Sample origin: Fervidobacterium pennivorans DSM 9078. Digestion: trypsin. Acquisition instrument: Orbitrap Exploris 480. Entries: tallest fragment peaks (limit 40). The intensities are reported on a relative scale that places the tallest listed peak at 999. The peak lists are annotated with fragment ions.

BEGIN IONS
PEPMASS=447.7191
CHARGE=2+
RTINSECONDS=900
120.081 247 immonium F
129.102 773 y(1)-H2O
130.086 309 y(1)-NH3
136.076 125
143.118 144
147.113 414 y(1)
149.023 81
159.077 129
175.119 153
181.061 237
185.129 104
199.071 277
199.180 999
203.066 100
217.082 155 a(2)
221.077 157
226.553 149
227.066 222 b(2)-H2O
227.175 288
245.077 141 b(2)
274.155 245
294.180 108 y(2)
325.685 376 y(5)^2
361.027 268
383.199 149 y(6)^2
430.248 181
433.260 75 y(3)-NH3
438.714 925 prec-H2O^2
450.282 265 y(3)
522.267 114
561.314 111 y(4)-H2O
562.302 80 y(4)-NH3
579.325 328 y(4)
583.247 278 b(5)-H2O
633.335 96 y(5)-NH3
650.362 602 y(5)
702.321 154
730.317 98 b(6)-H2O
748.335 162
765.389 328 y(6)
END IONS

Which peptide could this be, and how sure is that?
EDAERFK - secure, 99%

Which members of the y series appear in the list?
y1, y2, y3, y4, y5 and y6.

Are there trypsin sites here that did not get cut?
The number of missed sites is 1: after R5.

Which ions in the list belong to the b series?
b2.